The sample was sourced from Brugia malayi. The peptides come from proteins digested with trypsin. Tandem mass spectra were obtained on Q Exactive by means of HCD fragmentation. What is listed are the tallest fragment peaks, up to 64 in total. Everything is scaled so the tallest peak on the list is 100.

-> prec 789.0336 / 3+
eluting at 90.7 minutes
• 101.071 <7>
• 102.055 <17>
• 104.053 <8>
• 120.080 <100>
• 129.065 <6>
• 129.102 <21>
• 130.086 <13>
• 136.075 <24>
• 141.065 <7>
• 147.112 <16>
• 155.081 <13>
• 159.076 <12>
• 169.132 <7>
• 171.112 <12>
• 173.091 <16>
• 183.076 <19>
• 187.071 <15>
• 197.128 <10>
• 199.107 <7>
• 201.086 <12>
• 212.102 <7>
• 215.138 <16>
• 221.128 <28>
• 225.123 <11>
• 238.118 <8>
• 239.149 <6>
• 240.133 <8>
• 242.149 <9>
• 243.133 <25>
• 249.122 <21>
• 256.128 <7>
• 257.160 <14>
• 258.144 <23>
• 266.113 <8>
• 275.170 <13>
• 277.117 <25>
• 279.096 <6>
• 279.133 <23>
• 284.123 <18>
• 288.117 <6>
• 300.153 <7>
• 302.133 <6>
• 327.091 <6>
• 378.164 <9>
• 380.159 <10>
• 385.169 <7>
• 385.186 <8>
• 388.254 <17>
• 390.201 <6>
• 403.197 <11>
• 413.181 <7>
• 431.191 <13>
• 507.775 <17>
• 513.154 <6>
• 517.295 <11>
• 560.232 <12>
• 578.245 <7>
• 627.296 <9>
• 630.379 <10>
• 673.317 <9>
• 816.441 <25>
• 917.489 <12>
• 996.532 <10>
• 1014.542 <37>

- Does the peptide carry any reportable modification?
  None.

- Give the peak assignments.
  147.112	y1
275.170	y2
388.254	y3
517.295	y4
630.379	y5
816.441	y7
917.489	y8
1014.542	y9
507.775	y9++
201.086	b2
302.133	b3
578.245	b5
129.102	y1-H2O
130.086	y1-NH3
257.160	y2-H2O
258.144	y2-NH3
996.532	y9-H2O
183.076	b2-H2O
284.123	b3-H2O
431.191	b4-H2O
560.232	b5-H2O
673.317	b6-H2O
102.055	a1
173.091	a2
141.065	int(TG-H2O)
159.076	int(TG)
171.112	int(PT-CO)
187.071	int(GE)
199.107	int(PT)
212.102	int(NP)
215.138	int(EL-CO)
221.128	int(TF-CO)
225.123	int(EL-H2O)
238.118	int(PTG-H2O)
242.149	int(IQ)
243.133	int(EL)
249.122	int(TF)
256.128	int(PTG)
277.117	int(FE)
288.117	int(TGE)
300.153	int(GEL)
378.164	int(TFE)
385.169	int(PTGE)
390.201	int(FEL)
627.296	int(PTGELE)
101.071	immonium Q
104.053	immonium M
120.080	immonium F

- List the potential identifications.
  EATFELMGEDNNPTGELEIQK
Posterior probability: 0.99

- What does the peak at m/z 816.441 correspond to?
  m/z 816.441 corresponds to y7, i.e. the last 7 residues (GELEIQK), charge 1+.